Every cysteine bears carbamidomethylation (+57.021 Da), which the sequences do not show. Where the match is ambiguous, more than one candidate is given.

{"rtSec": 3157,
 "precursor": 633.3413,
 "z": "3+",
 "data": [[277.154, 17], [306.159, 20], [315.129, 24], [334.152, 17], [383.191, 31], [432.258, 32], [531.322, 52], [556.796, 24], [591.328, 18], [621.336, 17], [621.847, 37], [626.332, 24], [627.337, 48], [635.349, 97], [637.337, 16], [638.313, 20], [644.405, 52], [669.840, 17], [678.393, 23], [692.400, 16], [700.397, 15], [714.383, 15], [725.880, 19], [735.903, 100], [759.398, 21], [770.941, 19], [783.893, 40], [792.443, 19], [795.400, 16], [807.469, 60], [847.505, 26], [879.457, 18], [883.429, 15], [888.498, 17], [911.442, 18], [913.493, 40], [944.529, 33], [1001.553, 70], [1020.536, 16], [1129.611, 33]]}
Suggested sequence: QDAIDLLQGHYIVAVSR
P(correct): 99%
Modified residues: none | Formula: C84H136N24O26 | Calculated mass: 1897.0058 Da | Precursor mass error: -1.9 ppm | Intensity explained: 55% | Bonds covered: 11 of 16 | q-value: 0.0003 | Measured neutral mass: 1897.002 Da | Order not fixed by the main ion series: Q1-A3, A14-R17
Explained peaks: 432.258 = y_4 | 531.322 = y_5 | 644.405 = y_6 | 807.469 = y_7 | 944.529 = y_8 | 1001.553 = y_9 | 1129.611 = y_10 | 621.847 = y_11++ | 678.393 = y_12++ | 735.903 = y_13++ | 792.443 = y_14++ | 315.129 = b_3 | 556.796 = y_10-NH3++ | 638.313 = b_6-H2O | 879.457 = b_8-H2O | 627.337 = precursor-H2O+++ | 277.154 = int YI

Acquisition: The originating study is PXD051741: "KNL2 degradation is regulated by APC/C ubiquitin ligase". The sample was prepared from Arabidopsis thaliana. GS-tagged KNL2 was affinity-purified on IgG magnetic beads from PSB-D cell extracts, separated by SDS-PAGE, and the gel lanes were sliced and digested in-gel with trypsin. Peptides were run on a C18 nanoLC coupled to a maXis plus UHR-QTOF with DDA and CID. Recorded for this sample: extract: IgG bead affinity purification, in-gel tryptic digest. Proteolysis was carried out with trypsin. Instrument of acquisition: maXis.